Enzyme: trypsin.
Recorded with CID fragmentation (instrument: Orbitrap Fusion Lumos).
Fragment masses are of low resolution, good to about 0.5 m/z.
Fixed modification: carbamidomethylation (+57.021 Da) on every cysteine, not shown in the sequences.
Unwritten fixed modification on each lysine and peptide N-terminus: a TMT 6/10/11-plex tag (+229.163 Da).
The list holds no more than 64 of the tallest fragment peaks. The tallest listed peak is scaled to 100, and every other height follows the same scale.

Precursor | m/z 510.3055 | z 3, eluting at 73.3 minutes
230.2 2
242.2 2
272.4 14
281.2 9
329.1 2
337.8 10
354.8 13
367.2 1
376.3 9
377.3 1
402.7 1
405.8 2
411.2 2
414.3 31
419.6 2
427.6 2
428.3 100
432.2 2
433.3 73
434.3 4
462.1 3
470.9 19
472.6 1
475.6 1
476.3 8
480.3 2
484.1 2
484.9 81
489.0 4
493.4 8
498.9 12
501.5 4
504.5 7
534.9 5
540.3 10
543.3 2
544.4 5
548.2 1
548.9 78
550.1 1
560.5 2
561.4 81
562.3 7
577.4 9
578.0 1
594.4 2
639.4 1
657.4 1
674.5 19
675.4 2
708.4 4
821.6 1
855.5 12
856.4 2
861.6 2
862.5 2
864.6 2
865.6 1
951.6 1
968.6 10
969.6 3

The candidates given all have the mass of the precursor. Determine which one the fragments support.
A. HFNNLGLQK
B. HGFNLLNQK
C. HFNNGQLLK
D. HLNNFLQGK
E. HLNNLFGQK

Result: D, HLNNFLQGK.

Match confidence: 0.99
Peak labels: b5 2+ = 428.3, b6 2+ = 484.9, y3 = 561.4, b7 2+ = 548.9, y2 = 433.3, y4 = 674.5, b4 2+ = 354.8, b5 = 855.5, b6 = 968.6, y4 2+ = 337.8, y1 = 376.3, y3 2+ = 281.2, b8 2+ or b3-NH3 = 577.4, y3 M+1 = 562.3, precursor-H2O 3+ = 504.5, y3-NH3 = 544.4, y2 M+1 = 434.3, b4 = 708.4, b6 M+1 = 969.6, y3-H2O = 543.3, b3 = 594.4, y4 M+1 = 675.4, b5 M+1 = 856.4, y1 M+1 = 377.3